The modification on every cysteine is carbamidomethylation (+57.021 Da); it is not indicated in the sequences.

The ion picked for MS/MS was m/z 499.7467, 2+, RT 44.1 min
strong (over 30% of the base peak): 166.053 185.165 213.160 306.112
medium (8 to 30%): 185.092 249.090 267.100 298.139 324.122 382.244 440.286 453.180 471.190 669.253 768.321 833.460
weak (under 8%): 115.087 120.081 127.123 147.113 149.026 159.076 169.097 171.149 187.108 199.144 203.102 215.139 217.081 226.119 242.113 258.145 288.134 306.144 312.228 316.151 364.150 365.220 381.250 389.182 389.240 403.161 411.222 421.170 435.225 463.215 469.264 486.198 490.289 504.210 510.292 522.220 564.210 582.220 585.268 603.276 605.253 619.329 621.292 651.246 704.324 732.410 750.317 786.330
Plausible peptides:
1) IVVSEFGTM[Oxidation] - 0.99
Modified residues: oxidation on M9 | Mass error: -0.2 ppm | Backbone bonds with an ion: 6 of 8 | Protein: Beta,beta-carotene 15,15'-dioxygenase (BCO1, Q9HAY6) | Position in protein: 88-96 | Precursor neutral mass: 997.479 Da | Order not fixed by the main ion series: I1-V2, S4-E5
Assigned peaks: 120.081 Imm-F, 159.076 internal GT, 166.053 y1, 169.097 internal VS-H2O, 171.149 internal VV-CO, 185.165 a2, 187.108 internal VS, 199.144 internal VV, 203.102 y2-CH4SO, 213.160 b2, 217.081 internal SE, 249.090 y2-H2O, 267.100 y2, 288.134 internal FGT-H2O, 298.139 internal VSE-H2O, 306.112 y3-H2O, 306.144 internal FGT, 312.228 b3, 316.151 internal VSE, 324.122 y3, 364.150 internal SEF, 381.250 b4-H2O, 421.170 internal SEFG, 453.180 y4-H2O, 463.215 internal VSEF, 471.190 y4, 510.292 b5-H2O, 582.220 y5-H2O, 669.253 y6-H2O, 768.321 y7-H2O, 786.330 y7

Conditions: Organism: Homo sapiens. Fragmentation by HCD.